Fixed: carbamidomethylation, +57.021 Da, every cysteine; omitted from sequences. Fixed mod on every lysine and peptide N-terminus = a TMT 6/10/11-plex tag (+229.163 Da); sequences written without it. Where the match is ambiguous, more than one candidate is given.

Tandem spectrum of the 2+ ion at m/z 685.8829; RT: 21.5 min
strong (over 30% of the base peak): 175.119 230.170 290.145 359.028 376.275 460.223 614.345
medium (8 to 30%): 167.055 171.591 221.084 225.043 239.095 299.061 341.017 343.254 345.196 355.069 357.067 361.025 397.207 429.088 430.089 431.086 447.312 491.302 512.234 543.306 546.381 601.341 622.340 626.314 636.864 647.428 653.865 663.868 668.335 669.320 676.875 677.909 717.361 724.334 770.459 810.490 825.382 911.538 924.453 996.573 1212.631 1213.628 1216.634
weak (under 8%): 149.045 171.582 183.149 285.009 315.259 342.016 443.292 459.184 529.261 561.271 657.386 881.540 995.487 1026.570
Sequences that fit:
1. DDTYTVAK, secure, 99%
Modified residues: only the fixed ones; Elemental formula: C55[13C]8H101N11[15N]2O20; Matched intensity: 26%; Bond coverage: 7 of 7; Protein's organism: Oceanidesulfovibrio marinus; Measured neutral mass: 1369.751 Da
Matched peaks:
376.275  y1
447.312  y2
546.381  y3
647.428  y4
810.490  y5
911.538  y6
1026.570  y7
345.196  b1
460.223  b2
561.271  b3
724.334  b4
825.382  b5
924.453  b6
995.487  b7
676.875  parent-H2O++
230.170  whole tag

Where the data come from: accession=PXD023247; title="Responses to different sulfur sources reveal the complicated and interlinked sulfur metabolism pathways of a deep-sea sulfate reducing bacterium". The sample comes from Oceanidesulfovibrio marinus. Experimental condition: run type: fraction series; strain: CS1; material: cells. Enzyme: trypsin. Which instrument and fragmentation? Q Exactive Plus and HCD.